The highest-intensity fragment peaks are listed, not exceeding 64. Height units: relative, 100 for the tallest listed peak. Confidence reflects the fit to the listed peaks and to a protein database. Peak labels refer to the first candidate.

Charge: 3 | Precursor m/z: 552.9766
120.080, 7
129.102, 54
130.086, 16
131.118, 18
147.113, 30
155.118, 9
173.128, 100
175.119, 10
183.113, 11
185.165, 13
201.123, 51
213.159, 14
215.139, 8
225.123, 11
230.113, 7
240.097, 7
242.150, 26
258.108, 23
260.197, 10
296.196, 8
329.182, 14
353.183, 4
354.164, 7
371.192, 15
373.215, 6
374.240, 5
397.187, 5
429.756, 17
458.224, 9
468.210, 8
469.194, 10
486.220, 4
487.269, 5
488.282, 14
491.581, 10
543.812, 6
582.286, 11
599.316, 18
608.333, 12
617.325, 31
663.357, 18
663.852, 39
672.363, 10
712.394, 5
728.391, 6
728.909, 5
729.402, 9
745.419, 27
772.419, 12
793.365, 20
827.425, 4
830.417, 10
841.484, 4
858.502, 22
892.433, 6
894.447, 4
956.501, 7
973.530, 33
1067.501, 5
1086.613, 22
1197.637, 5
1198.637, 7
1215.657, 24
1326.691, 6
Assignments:
* 147.11 = y1
* 260.20 = y2
* 374.24 = y3
* 488.28 = y4
* 617.33 = y5
* 745.42 = y6
* 373.22 = y6++
* 858.50 = y7
* 429.76 = y7++
* 973.53 = y8
* 487.27 = y8++
* 1086.61 = y9
* 543.81 = y9++
* 1215.66 = y10
* 608.33 = y10++
* 672.36 = y11++
* 728.91 = y12++
* 772.42 = y13++
* 201.12 = b2
* 129.10 = y1-H2O
* 130.09 = y1-NH3
* 599.32 = y5-H2O
* 728.39 = y6-NH3
* 841.48 = y7-NH3
* 956.50 = y8-NH3
* 1197.64 = y10-H2O
* 1198.64 = y10-NH3
* 1326.69 = y11-NH3
* 663.36 = y11-H2O++
* 663.85 = y11-NH3++
* 183.11 = b2-H2O
* 296.20 = b3-H2O
* 173.13 = a2
* 230.11 = int QE-CO
* 240.10 = int QE-H2O
* 242.15 = int LQ
* 258.11 = int QE
* 329.18 = int SLQ
* 353.18 = int LQE-H2O
* 371.19 = int LQE
* 458.22 = int SLQE
* 486.22 = int QELD
Candidate peptides:
1. LSLQELDLKENNLK (very strong)
Modified residues: none
Calculated monoisotopic mass: 1655.9094 Da
Precursor mass error: -0.9 ppm
Explained intensity: 79%
Bond coverage: 13 of 13
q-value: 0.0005
Neutral mass: 1655.908 Da
Peptide ends: one end was not made by the enzyme
Residues the ladder does not order: none

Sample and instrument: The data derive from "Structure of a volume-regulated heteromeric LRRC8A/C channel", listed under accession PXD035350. The study covers Homo sapiens and Mus musculus. Cleavage enzyme: trypsin. Measured on Orbitrap Exploris 480.